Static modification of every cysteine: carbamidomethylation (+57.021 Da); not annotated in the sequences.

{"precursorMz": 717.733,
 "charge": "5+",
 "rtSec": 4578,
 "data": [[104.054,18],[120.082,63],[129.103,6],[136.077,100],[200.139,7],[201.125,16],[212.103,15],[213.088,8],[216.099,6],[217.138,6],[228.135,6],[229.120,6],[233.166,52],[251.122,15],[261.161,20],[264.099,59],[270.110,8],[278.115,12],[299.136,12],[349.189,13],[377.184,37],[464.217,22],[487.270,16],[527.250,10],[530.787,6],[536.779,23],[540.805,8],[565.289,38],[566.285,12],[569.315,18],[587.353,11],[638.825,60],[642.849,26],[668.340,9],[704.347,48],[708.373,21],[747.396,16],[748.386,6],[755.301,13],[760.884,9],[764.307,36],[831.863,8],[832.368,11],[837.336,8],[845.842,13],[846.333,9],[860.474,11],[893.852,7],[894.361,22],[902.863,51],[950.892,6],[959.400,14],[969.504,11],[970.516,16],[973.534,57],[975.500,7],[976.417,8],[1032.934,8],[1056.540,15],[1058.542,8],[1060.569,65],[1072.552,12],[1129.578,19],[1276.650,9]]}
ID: LFPNSLDQTDMHGDSEYNIMFGPDICGPGTKK
Confidence in the match: fairly high, 90%
Lower-ranked matches: none close
Modifications: only the fixed ones; Elemental formula: C155H234N40O52S3; Calculated mass: 3583.6058 Da; Cleavages seen: 11 of 31; Protein match: Calreticulin (CALR, P27797); Location: 112-143; Observed mass: 3583.629 Da; Order taken from the database: L1-F2, P3-N18, G27-P28, G29-K32
Annotated peaks:
mz,ion
104.054,immonium M
120.082,immonium F
129.103,y1-H2O
136.077,immonium Y
200.139,internal NI-CO
201.125,internal SL
212.103,internal PN
213.088,internal PD
217.138,y4++
228.135,internal NI
229.120,internal LD
233.166,a2
261.161,b2
270.110,internal GPD
278.115,internal YN
299.136,internal PNS
527.250,internal PNSLD
536.779,y10++
565.289,y11++
587.353,y6
638.825,y12++
704.347,y13++
747.396,y7
760.884,y14++
860.474,y8
975.500,y9
1032.934,b18++
1072.552,y10
1129.578,y11
1276.650,y12

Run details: The analysed material came from Homo sapiens. The sample: extract: whole proteome; method: triplex SILAC (light/medium/heavy), basic reversed-phase fractionation, Q Exactive; silac mix: light DMSO, medium lenalidomide 1 uM, heavy lenalidomide 10 uM; fraction: 15. Protease used: trypsin. Fragmented by HCD.